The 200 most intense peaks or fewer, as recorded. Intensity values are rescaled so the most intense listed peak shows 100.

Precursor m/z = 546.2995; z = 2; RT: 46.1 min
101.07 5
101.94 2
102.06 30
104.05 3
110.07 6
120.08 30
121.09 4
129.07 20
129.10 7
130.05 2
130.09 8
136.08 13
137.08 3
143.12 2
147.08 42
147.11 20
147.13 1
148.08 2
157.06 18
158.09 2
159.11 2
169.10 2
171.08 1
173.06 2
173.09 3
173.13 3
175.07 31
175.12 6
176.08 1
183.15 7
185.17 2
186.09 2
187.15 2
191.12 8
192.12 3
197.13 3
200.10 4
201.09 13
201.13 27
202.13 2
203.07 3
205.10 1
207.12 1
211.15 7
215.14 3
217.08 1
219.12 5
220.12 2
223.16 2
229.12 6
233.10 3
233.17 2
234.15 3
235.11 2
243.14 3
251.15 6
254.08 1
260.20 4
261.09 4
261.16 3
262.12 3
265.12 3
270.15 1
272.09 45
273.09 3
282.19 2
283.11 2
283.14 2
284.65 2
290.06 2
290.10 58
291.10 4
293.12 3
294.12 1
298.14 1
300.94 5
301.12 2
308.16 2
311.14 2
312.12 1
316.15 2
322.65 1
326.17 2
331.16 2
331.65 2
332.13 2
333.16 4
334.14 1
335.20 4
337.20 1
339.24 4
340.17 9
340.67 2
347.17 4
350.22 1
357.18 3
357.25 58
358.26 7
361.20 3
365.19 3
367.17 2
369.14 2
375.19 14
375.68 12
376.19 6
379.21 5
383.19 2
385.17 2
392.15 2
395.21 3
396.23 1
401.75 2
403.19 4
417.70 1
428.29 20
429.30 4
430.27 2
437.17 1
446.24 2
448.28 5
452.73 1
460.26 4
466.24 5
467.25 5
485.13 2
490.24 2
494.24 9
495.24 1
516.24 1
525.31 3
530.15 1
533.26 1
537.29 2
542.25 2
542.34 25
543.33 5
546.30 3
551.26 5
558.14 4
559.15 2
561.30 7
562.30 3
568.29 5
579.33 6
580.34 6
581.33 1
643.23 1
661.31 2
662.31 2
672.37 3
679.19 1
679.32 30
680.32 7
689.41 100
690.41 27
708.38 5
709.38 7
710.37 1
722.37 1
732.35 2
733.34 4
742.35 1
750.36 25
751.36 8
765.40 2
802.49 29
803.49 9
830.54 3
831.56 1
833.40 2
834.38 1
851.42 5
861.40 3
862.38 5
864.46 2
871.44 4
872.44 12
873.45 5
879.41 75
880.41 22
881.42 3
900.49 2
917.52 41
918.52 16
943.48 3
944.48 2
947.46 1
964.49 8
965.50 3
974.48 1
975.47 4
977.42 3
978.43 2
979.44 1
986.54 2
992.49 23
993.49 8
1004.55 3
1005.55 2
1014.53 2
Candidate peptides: {"SSDIFNAPIK": 0.99}
Mods: none
Chemical formula: C49H78N12O16
Mass error: +17.0 ppm
Share of listed intensity explained: 53%
Order taken from the database: none
Peaks accounted for:
| m/z | ion |
|---|---|
| 120.08 | imm. F |
| 121.09 | imm. F isotope |
| 129.10 | y1-H2O+ |
| 130.09 | y1-NH3+ |
| 147.08 | a2+ |
| 147.11 | y1+ |
| 148.08 | a2+ isotope |
| 157.06 | b2-H2O+ |
| 158.09 | internal NA-CO |
| 169.10 | internal AP |
| 175.07 | b2+ |
| 176.08 | b2+ isotope |
| 183.15 | internal PI-CO |
| 186.09 | internal NA |
| 201.13 | internal DI-CO |
| 202.13 | internal DI-CO isotope |
| 203.07 | internal SD |
| 211.15 | internal PI |
| 229.12 | internal DI |
| 233.17 | internal IF-CO |
| 260.20 | y2+ |
| 261.16 | internal IF |
| 262.12 | internal FN |
| 272.09 | b3-H2O+ |
| 273.09 | b3-H2O+ isotope |
| 282.19 | internal API |
| 283.14 | internal NAP |
| 290.10 | b3+ |
| 291.10 | b3+ isotope |
| 298.14 | internal SDI-H2O |
| 316.15 | internal SDI |
| 333.16 | internal FNA |
| 339.24 | y3-H2O+ |
| 357.25 | y3+ |
| 358.26 | y3+ isotope |
| 375.19 | a4+ |
| 385.17 | b4-H2O+ |
| 401.75 | y7++ |
| 403.19 | b4+ |
| 428.29 | y4+ |
| 429.30 | y4+ isotope |
| 446.24 | internal IFNA |
| 490.24 | internal DIFN |
| 525.31 | y5-NH3+ |
| 537.29 | parent-H2O++ |
| 542.34 | y5+ |
| 546.30 | parent++ |
| 672.37 | y6-NH3+ |
| 689.41 | y6+ |
| 690.41 | y6+ isotope |
| 802.49 | y7+ |
| 803.49 | y7+ isotope |
| 900.49 | y8-NH3+ |
| 917.52 | y8+ |
| 918.52 | y8+ isotope |
| 986.54 | y9-H2O+ |
| 1004.55 | y9+ |
| 1005.55 | y9+ isotope |
Looks chimeric with: FAYEIAGYR/2 at m/z 545.28, with y1+ 175.12, b2+ 219.12, y3+ 395.21, y4+ 466.24, y5+ 579.33, y6+ 708.38, y7+ 871.44

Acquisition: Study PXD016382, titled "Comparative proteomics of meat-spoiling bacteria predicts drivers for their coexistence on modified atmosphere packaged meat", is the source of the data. Experimental condition: material: bacterial cells; medium: meat simulation medium; time: exponential growth phase. The protease here was trypsin. Which instrument and fragmentation? Q Exactive HF-X and HCD.